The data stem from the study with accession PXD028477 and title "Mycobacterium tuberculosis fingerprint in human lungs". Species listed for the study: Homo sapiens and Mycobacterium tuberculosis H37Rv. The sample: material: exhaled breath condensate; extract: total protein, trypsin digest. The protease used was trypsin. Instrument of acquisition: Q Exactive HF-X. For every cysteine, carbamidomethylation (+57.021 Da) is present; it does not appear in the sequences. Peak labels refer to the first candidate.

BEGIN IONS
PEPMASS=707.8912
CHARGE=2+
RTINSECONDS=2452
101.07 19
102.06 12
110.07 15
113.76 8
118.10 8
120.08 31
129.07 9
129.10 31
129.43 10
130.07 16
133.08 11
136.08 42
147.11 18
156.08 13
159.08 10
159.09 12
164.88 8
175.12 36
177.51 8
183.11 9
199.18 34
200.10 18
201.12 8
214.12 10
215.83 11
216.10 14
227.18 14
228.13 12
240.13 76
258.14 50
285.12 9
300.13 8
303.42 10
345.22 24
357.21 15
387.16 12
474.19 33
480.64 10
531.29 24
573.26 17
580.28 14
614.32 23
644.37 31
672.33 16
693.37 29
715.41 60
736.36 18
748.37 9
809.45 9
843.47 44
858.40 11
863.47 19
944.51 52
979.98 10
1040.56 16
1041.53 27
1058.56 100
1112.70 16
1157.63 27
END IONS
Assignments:
| m/z | ion |
|---|---|
| 175.12 | y1+ +R |
| 345.22 | y3+ +VA |
| 531.29 | y5+ +AD |
| 644.37 | y6+ +L |
| 715.41 | y7+ +A |
| 843.47 | y8+ +Q |
| 944.51 | y9+ +T |
| 1058.56 | y10+ +N |
| 1157.63 | y11+ +V |
| 159.08 | b2+ +AS |
| 258.14 | b3+ +V |
| 357.21 | b4+ +V |
| 1040.56 | y10-H2O+ |
| 1041.53 | y10-NH3+ |
| 240.13 | b3-H2O+ |
| 200.10 | internal-QA |
| 214.12 | internal-VN |
| 216.10 | internal-NT |
| 101.07 | Imm-Q |
ID: ASVVNTQALADVAR [90%]
Modifications: none
Theoretical neutral mass: 1413.7576 Da
Error: +7.2 ppm
Protein match: Ribonuclease 3 (rnc, P9WH03)
Protein's organism: Mycobacterium tuberculosis
Measured neutral mass: 1413.768 Da